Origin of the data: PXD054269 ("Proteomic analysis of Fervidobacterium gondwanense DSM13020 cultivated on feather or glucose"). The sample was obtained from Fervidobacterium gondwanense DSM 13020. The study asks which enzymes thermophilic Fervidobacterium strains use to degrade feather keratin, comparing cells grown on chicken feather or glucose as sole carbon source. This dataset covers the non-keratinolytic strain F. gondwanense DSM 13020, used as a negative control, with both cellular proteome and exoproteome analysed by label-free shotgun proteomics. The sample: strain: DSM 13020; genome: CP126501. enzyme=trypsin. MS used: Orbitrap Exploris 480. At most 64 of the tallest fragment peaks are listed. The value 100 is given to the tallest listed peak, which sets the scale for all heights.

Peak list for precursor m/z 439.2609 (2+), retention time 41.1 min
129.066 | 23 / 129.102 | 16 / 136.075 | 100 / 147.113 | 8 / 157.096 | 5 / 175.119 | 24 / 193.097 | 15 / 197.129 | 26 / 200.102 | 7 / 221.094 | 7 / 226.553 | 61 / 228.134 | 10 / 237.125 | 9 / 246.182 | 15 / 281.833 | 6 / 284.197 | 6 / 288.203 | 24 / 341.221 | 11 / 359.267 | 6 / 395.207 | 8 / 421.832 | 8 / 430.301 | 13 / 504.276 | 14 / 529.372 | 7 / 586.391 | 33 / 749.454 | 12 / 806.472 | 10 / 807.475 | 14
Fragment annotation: y1 147.113; y2 246.182; y3 359.267; y4 430.301; y5 529.372; y6 586.391; y7 749.454; y8 806.472; b2 129.066; y1-H2O 129.102; internal-GV 157.096; internal-GY-CO 193.097; internal-GY 221.094; internal-GVA 228.134; internal-VAL 284.197; internal-GVAL 341.221; Imm-Y 136.075
Proposed peptides:
1) AGYGVALVK (99%)
Molecular formula: C41H68N10O11; Theoretical neutral mass: 876.5069 Da; Mass error: +0.4 ppm; Bond coverage: 8 of 8; Protein's organism: Fervidobacterium gondwanense